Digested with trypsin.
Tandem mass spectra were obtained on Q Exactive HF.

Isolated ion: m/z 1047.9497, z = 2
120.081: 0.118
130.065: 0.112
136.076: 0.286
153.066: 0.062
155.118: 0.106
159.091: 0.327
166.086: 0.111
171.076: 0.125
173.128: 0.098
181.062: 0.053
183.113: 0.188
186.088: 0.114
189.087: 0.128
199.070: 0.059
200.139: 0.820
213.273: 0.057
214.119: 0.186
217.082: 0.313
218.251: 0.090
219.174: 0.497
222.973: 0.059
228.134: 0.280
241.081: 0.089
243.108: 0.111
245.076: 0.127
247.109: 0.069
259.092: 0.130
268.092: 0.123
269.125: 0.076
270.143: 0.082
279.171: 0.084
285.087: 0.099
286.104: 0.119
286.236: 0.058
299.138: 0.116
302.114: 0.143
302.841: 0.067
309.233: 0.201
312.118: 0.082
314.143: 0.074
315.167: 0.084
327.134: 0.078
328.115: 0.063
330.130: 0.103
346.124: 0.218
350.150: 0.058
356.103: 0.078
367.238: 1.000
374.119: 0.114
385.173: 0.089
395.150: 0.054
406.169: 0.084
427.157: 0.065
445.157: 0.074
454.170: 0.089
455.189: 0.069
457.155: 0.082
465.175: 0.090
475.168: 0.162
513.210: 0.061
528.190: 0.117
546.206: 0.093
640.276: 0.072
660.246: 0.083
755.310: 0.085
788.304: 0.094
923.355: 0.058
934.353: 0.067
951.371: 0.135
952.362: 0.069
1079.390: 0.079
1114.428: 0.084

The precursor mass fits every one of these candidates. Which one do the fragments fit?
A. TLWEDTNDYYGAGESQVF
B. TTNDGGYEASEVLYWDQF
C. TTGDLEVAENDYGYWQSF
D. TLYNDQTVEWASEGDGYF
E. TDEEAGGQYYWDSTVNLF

Option: E; peptide: TDEEAGGQYYWDSTVNLF.

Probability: 99%
Fragment ions: 120.081 imm F; 136.076 imm Y; 159.091 imm W; 166.086 y1; 186.088 internal-AGG; 189.087 a2; 199.070 b2-H2O; 217.082 b2; 243.108 internal-GGQ; 279.171 y2; 312.118 internal-EEA-H2O; 314.143 internal-AGGQ; 315.167 internal-TVN; 328.115 b3-H2O; 330.130 internal-EEA; 346.124 b3; 374.119 internal-DEE; 406.169 internal-GGQY; 445.157 internal-DEEA; 455.189 internal-QYY; 457.155 b4-H2O; 465.175 internal-YWD; 475.168 b4; 513.210 internal-YYW; 528.190 b5-H2O; 546.206 b5; 660.246 b7; 788.304 b8; 951.371 b9; 1114.428 b10